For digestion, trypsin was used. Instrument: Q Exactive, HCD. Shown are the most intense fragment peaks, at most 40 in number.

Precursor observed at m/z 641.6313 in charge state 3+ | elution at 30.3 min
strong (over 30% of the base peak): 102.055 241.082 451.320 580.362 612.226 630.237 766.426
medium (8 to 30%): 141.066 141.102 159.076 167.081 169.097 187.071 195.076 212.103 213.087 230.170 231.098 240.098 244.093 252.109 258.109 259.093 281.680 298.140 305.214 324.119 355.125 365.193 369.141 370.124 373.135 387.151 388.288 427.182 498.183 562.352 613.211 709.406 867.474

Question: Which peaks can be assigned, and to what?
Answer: imm(E) at 102.055, TG-H2O internal at 141.066, PA-CO internal at 141.102, TG internal at 159.076, PA internal at 169.097, GE internal at 187.071, NP internal at 212.103, ET-H2O internal at 213.087, ET internal at 231.098, b2-H2O at 240.098, b2-NH3 at 241.082, EN internal at 244.093, b2 at 258.109, EE internal at 259.093, y2-H2O 2+ at 281.680, PAE internal at 298.140, intact tag at 305.214, EEN-H2O internal at 355.125, b3-H2O at 369.141, b3-NH3 at 370.124, EEN internal at 373.135, b3 at 387.151, PAEE internal at 427.182, y1 at 451.320, b4-H2O at 498.183, y2-H2O at 562.352, y2 at 580.362, b5-H2O at 612.226, b5-NH3 at 613.211, b5 at 630.237, y3 at 709.406, y4 at 766.426, y5 at 867.474

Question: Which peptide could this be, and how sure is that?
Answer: QEEENPAEETGEEK(+304.21) (prob. 99%)

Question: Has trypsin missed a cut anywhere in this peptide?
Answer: Missed sites: 0.

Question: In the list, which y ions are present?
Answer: y1, y2, y3, y4 and y5.

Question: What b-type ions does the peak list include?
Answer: b2, b3 and b5.

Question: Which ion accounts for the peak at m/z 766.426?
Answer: The signal at m/z 766.426 is annotated y4: the last 4 residues (GEEK), charge 1+.